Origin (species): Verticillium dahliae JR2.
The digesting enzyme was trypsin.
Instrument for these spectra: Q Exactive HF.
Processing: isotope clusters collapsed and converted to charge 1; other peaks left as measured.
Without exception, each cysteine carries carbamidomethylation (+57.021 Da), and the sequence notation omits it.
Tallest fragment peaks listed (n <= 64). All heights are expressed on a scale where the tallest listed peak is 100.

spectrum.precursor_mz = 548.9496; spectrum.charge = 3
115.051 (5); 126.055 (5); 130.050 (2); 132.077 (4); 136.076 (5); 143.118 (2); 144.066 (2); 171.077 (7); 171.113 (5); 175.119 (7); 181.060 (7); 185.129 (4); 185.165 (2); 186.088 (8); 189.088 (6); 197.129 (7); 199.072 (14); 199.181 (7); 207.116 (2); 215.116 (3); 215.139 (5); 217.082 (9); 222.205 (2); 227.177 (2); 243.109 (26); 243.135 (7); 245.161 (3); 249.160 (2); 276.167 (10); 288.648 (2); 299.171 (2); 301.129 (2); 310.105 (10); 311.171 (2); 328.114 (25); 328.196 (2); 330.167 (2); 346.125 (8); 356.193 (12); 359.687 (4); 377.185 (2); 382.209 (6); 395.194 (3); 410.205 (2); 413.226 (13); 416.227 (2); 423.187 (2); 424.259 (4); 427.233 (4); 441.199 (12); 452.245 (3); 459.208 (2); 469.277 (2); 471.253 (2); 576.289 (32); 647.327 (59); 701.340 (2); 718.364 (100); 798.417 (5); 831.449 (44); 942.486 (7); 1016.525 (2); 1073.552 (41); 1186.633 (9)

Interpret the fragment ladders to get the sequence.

In neutral form, the 3+ precursor at m/z 548.9496 has a mass of 1643.827 Da.

Start at 19.018 (water plus a proton) and follow the y series from the C-terminus:
y1 175.119: +156.101 = R
y2 276.167: +101.048 = T
y3 413.226: +137.059 = H
y4 576.289: +163.063 = Y
y5 647.327: +71.038 = A
y6 718.364: +71.037 = A
y7 831.449: +113.085 = L/I
y9 1016.525: +185.076 = possibly A + N, or G + Q (order not shown)
y10 1073.552: +57.027 = G
y11 1186.633: +113.081 = L/I
The whole peptide (MH+) lies 458.20 above the last y ion, matching an unread stretch

b series, read from the N-terminus, beginning at a proton (1.007):
b2 217.082: +216.075 = possibly D + T, or E + S (order not shown)
b3 346.125: +129.043 = E
b4 459.208: +113.083 = L/I

The steps fix {216.075}ELLG{185.076}LAAYHTR, where a mass stands for residues that they leave open. Leu and Ile weigh the same, so both are written L.

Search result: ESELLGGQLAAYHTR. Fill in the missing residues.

216.075 = ES (calculated 216.075)
185.076 = GQ (calculated 185.080)
Its calculated mass is 1643.827 Da, and the precursor gives 1643.827.

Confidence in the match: 99%
Peaks accounted for: 115.051 [int GG], 136.076 [imm(Y)], 143.118 [int LG-28], 171.113 [int LG], 175.119 [y1], 185.129 [int LA], 186.088 [int GQ], 189.088 [a2], 199.072 [b2-18], 199.181 [int LL-28], 207.116 [y3^2+], 215.139 [int EL-28], 217.082 [b2], 227.177 [int LL], 243.109 [int GGQ], 243.135 [int EL], 276.167 [y2], 288.648 [y4^2+], 299.171 [int GQL], 301.129 [int YH], 328.114 [b3-18], 330.167 [int SEL], 346.125 [b3], 356.193 [int LGGQ], 359.687 [y6^2+], 413.226 [y3], 416.227 [y7^2+], 441.199 [b4-18], 459.208 [b4], 471.253 [y8-18^2+], 576.289 [y4], 647.327 [y5], 701.340 [y6-17], 718.364 [y6], 831.449 [y7], 942.486 [y8-17], 1016.525 [y9], 1073.552 [y10], 1186.633 [y11]